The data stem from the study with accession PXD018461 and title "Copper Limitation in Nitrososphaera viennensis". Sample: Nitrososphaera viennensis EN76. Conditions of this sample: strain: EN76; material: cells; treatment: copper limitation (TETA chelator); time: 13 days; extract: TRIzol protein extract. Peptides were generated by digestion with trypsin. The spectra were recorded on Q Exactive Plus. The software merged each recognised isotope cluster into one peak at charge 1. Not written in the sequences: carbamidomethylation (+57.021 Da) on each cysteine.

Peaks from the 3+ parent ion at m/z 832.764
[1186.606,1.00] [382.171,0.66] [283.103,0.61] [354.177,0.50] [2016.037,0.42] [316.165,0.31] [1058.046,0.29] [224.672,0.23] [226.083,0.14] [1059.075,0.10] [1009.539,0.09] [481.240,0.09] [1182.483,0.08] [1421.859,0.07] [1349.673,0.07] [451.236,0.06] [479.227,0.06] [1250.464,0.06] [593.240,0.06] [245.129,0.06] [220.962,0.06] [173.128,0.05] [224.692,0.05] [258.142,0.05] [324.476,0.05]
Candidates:
1) AN[Ammonia-loss]GGVVEDVVAVVNRMEGAEEKLK | uncertain
Precursor neutral mass: 2495.270 Da
Annotated peaks: b3 226.08, EK internal 258.14, b4 283.10, a5 354.18, b5 382.17, b6 481.24, y19²⁺ 1058.05, y18 2016.04